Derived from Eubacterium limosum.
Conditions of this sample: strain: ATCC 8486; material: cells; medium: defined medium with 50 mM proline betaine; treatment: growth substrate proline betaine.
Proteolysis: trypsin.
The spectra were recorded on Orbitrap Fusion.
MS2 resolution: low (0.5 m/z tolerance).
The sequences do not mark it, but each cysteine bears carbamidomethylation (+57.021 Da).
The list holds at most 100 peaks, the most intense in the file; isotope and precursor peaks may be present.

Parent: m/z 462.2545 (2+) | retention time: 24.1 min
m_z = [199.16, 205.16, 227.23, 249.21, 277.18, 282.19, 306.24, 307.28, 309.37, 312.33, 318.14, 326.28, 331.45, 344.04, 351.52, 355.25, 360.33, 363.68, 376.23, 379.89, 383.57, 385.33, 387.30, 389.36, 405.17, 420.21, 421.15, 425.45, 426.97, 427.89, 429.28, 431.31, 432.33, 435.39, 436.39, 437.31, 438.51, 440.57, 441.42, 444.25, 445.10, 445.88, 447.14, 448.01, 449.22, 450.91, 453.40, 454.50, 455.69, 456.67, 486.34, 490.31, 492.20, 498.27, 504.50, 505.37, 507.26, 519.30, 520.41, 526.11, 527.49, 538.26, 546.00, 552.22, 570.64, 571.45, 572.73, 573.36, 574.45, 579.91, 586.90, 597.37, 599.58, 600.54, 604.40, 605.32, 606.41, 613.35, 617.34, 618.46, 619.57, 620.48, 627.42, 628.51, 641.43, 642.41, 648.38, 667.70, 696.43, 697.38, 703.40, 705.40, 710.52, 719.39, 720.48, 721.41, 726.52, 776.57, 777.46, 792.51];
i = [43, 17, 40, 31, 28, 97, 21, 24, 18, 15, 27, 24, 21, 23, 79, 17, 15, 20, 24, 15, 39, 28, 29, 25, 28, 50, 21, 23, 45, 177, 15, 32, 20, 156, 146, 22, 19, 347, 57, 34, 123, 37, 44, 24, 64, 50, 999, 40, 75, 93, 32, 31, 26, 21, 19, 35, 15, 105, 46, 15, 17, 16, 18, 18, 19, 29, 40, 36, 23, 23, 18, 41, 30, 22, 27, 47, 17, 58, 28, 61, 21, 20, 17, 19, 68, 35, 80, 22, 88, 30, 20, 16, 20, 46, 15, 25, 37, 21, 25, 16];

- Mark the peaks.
  306.24 = b3 | 307.28 = y2 | 387.30 = b4-H2O | 405.17 = b4 | 420.21 = y3 | 453.40 = prec-H2O^2+ | 486.34 = b5-H2O | 519.30 = y4 | 520.41 = y4 iso1 | 617.34 = b6 | 618.46 = y5 | 619.57 = y5 iso1 | 719.39 = y6 | 720.48 = y6 iso1 | 777.46 = b7

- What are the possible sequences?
  1. FGTVVLCK, confident

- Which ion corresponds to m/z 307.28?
  m/z 307.28 is due to y2, that is, the last 2 residues (CK), charge 1+.

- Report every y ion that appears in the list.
  y2, y3, y4, y5 and y6.